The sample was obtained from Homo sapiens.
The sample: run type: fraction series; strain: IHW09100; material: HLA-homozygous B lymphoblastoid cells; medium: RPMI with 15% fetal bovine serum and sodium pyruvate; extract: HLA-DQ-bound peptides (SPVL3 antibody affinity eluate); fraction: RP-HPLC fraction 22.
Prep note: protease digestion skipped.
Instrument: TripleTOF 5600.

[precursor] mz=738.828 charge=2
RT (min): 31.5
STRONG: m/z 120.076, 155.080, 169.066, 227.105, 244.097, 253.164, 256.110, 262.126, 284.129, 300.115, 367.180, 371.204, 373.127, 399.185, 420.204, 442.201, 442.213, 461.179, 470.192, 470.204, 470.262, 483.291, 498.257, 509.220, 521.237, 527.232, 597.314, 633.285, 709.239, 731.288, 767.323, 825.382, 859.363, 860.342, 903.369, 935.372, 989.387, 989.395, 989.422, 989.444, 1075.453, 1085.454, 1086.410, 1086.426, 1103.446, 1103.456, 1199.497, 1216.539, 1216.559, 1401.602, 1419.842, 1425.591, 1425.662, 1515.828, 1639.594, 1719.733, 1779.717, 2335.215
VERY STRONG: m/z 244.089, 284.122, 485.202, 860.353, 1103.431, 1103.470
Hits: {"GPEWGGFEENIQGG": "very high"}
Elemental formula: C65H89N17O23
Calculated mass: 1475.6317 Da
Intensity explained: 30%
Cleavages seen: 10 of 13
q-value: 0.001
Taxon: Homo sapiens
Fragment annotation: 284.122 b3, 244.089 y3-NH3, 860.353 b8, 1085.454 b10-H2O, 470.204 b4, 1401.602 b13, 527.232 b5, 1103.446 b10, 1086.410 b10-NH3, 509.220 b5-H2O, 155.080 b2, 1075.453 a10, 989.395 b9, 442.201 a4, 1216.539 b11, 1199.497 b11-NH3, 731.288 b7, 989.422 y10-H2O